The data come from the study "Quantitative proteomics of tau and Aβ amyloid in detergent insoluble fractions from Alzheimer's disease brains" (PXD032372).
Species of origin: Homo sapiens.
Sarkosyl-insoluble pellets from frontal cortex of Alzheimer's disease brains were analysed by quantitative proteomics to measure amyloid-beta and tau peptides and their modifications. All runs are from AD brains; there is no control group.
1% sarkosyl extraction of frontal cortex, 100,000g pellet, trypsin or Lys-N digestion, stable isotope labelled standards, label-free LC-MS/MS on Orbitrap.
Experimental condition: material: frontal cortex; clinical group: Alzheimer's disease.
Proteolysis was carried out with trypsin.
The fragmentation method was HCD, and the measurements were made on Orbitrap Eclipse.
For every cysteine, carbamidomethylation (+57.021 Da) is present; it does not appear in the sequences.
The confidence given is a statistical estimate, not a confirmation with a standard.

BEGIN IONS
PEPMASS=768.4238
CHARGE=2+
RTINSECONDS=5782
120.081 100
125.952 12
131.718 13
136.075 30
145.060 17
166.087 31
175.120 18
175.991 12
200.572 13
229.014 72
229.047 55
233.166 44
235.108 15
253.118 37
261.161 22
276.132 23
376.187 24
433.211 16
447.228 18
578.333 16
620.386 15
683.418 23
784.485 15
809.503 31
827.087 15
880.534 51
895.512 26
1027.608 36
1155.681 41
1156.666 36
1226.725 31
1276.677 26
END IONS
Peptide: LFPRPVVAFQAGSF (99%)
PTMs: none; Formula: C75H110N18O17; Calculated monoisotopic mass: 1534.8296 Da; Intensity explained: 55%; Bonds covered: 8 of 13; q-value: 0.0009; From protein: MAP kinase-activating death domain protein (MADD, Q8WXG6); Protein positions: 515-528; Precursor neutral mass: 1534.833 Da; Specificity: one end was not made by the enzyme
Assignments:
m/z 120.081: imm(F)
m/z 145.060: internal-GS
m/z 166.087: y1
m/z 233.166: a2
m/z 235.108: y2-H2O
m/z 253.118: y2
m/z 261.161: b2
m/z 276.132: internal-FQ
m/z 578.333: b10 2+
m/z 620.386: internal-PRPVVA
m/z 809.503: b7
m/z 880.534: b8
m/z 1027.608: b9
m/z 1155.681: b10
m/z 1226.725: b11